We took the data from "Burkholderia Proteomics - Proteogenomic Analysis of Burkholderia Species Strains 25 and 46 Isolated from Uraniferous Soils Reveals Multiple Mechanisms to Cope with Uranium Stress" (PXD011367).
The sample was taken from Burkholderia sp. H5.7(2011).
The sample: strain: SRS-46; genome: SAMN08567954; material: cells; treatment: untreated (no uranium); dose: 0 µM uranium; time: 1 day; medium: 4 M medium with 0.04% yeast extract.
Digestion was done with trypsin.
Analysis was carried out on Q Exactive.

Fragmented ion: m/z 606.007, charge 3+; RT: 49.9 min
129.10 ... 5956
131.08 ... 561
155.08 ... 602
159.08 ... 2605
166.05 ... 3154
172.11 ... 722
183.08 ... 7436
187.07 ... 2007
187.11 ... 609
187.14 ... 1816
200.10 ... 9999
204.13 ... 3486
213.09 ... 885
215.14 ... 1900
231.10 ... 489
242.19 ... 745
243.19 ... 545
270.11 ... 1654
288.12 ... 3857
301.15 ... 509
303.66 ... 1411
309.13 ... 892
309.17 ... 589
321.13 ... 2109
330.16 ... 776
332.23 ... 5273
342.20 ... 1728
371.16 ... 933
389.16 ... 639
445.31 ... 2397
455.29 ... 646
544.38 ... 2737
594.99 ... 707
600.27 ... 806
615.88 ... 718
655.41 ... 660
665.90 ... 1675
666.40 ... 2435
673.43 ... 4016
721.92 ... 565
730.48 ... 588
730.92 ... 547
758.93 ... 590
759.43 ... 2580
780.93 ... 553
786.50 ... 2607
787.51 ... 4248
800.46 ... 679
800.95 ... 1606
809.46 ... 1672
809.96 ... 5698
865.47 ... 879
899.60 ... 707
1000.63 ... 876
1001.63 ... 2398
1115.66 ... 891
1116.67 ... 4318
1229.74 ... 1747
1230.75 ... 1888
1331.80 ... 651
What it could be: {"AQTGETLDTLLEVIKK[+57.0215]": "uncertain, 55%", "AQTGETLDTLLEVIK[+57.0215]K": "outside chance, 15%"}
Interpreted peaks for the first candidate: y_1 (204.13), y_2 (332.23), y_3 (445.31), y_4 (544.38), y_5 (673.43), y_6 (786.50), y_7 (899.60), y_8 (1000.63), y_9 (1115.66), b_2 (200.10), b_3 (301.15), y_1-NH3 (187.11), y_5-H2O (655.41), b_2-NH3 (183.08), a_2 (172.11), int(TGE-H2O) (270.11), int(TGE) (288.12), int(TLD) (330.16), int(LEV) (342.20), int(TGET) (389.16), int(LLEV) (455.29)